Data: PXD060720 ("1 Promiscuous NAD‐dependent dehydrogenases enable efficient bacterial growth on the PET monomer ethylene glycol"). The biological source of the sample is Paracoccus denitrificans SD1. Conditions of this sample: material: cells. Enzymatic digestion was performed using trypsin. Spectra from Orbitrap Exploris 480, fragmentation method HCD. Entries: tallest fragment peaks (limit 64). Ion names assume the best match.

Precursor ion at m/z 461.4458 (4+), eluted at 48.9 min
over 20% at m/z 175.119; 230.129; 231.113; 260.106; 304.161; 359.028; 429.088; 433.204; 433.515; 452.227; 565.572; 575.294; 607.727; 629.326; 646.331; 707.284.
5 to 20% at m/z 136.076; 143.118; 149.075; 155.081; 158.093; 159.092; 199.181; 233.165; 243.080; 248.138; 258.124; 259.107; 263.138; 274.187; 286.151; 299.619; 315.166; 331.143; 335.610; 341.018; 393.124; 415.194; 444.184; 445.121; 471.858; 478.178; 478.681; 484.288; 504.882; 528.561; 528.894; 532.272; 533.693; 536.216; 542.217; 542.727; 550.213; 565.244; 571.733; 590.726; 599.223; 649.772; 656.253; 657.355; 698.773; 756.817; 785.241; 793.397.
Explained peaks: 175.119 is y1 | 304.161 is y2 | 433.204 is y3 | 532.272 is y4 | 629.326 is y5 | 315.166 is y5++ | 649.772 is y11++ | 707.284 is y12++ | 756.817 is y13++ | 260.106 is b2 | 331.143 is b3 | 158.093 is y1-NH3 | 286.151 is y2-H2O | 415.194 is y3-H2O | 258.124 is y4-NH3++ | 698.773 is y12-NH3++ | 243.080 is b2-NH3
Call: MQAVDTNPGFDPVEER with a calcium ion in place of two protons (+37.947 Da); the site is not settled - good
Protein's organism: Paracoccus denitrificans
Measured neutral mass: 1841.754 Da